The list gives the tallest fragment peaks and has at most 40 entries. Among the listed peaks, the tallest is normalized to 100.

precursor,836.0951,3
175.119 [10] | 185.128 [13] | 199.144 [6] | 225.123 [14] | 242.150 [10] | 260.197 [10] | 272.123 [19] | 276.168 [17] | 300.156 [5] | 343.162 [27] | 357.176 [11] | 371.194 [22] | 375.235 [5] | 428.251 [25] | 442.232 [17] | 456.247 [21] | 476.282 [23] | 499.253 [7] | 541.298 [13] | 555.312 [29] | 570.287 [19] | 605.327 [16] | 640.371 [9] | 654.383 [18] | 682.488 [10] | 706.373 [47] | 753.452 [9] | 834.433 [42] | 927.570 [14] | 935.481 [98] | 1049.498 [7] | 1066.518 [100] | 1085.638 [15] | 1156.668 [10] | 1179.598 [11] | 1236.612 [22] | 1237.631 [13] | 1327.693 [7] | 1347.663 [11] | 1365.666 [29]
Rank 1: AIDGVVVVSDSVEGIMTQTETVTR [very strong, 99%]
Chemical formula: C105H180N28O40S; Calculated mass: 2505.2632 Da; Error: +0.1 ppm; Bond coverage: 19 of 23; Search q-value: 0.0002; Protein: Elongation factor 2 (fusA, A0A060HQK7); Observed mass: 2505.263 Da; Order not fixed by the main ion series: A1-I2, S9-V12
Labelled peaks:
175.119: y1
276.168: y2
375.235: y3
476.282: y4
605.327: y5
706.373: y6
834.433: y7
935.481: y8
1066.518: y9
1179.598: y10
1236.612: y11
1365.666: y12
185.128: b2
300.156: b3
357.176: b4
456.247: b5
555.312: b6
654.383: b7
753.452: b8
1049.498: y9-NH3
1347.663: y12-H2O
428.251: a5
199.144: int VV
272.123: int DGV
371.194: int DGVV

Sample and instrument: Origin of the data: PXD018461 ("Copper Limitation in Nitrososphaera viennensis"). The biological material was derived from Nitrososphaera viennensis EN76. The sample: strain: EN76; material: cells; treatment: copper limitation (TETA chelator); time: 13 days; extract: TRIzol protein extract. Protein cleavage by trypsin. The mass spectrometer used for acquisition was Q Exactive Plus. Multiply charged fragments may be listed at their singly charged m/z, since the data were charge-deconvoluted.